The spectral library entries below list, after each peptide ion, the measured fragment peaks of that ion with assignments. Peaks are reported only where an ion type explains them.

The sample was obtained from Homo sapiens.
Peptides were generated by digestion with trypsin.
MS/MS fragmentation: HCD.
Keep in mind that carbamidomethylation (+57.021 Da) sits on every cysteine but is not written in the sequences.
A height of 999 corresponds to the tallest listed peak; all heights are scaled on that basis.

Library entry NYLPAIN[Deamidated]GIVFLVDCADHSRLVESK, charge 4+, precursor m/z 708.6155
1. 120.081 <216> F immonium
2. 129.102 <57> y1-H2O
3. 136.076 <248> Y immonium
4. 141.102 <385> internal PA-CO
5. 147.113 <57> y1
6. 169.097 <949> internal PA
7. 185.165 <46> internal IV-CO
8. 211.144 <43> internal LP
9. 213.160 <42> internal IV
10. 219.149 <35> internal VF-CO
11. 233.165 <56> internal FL-CO
12. 234.145 <167> y2
13. 247.144 <39> internal VF
14. 250.118 <999> a2
15. 261.087 <75> b2-NH3
16. 261.159 <44> internal FL
17. 278.113 <639> b2
18. 282.181 <271> internal LPA
19. 286.139 <105> internal IN[Deamidated]G
20. 345.176 <38> y3-H2O
21. 363.187 <61> y3
22. 373.187 <145> b3-H2O
23. 374.169 <89> b3-NH3
24. 385.208 <64> internal N[Deamidated]GIV
25. 391.197 <785> b3
26. 397.208 <214> internal PAIN[Deamidated]
27. 454.230 <89> internal PAIN[Deamidated]G
28. 478.269 <72> y8(2+)
29. 567.313 <88> internal PAIN[Deamidated]GI
30. 651.316 <117> y11(2+)
31. 758.365 <230> y13(2+)
32. 814.423 <286> y22(3+)
33. 814.910 <141> y14(2+)
34. 818.472 <43> y7
35. 852.114 <41> y23(3+)
36. 888.441 <244> y15(2+)
37. 937.975 <183> y16(2+)
38. 955.534 <104> y8
39. 994.515 <42> y17(2+)
40. 1023.030 <167> y18(2+)
41. 1071.541 <62> y19-H2O(2+)
42. 1080.542 <436> y19(2+)
43. 1137.085 <209> y20(2+)
44. 1172.601 <86> y21(2+)
45. 1301.630 <51> y11
46. 1416.661 <56> y12
47. 1515.722 <38> y13
Estimated confidence: very strong, 99%

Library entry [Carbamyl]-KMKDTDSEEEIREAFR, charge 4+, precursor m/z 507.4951
1. 102.055 <420> E immonium
2. 120.081 <534> F immonium
3. 158.092 <78> y1-NH3
4. 175.119 <369> y1
5. 189.087 <143> internal DT-CO
6. 199.071 <105> internal DT-H2O
7. 215.139 <124> internal EI-CO
8. 217.081 <202> internal DT
9. 241.081 <133> internal EE-H2O
10. 243.132 <74> internal EI
11. 259.093 <99> internal EE
12. 303.148 <144> b2
13. 322.188 <76> y2
14. 381.675 <70> b6(2+)
15. 393.226 <131> y3
16. 396.229 <626> y6(2+)
17. 460.749 <262> y7(2+)
18. 503.236 <134> precursor-NH3(4+)
19. 503.487 <116> precursor-NH3(4+) isotope
20. 516.266 <109> y8-H2O(2+)
21. 522.266 <131> y4
22. 525.272 <581> y8(2+)
23. 529.245 <70> b4-NH3
24. 580.789 <201> y9-H2O(2+)
25. 589.792 <400> y9(2+)
26. 624.304 <112> y10-H2O(2+)
27. 633.308 <999> y10(2+)
28. 661.342 <133> y5-NH3
29. 682.308 <77> y11-NH3(2+)
30. 690.821 <319> y11(2+)
31. 741.345 <160> y12(2+)
32. 774.426 <83> y6-NH3
33. 789.855 <80> y13-H2O(2+)
34. 790.357 <110> y13-H2O(2+) isotope
35. 798.859 <171> y13(2+)
Estimated confidence: very strong, 99%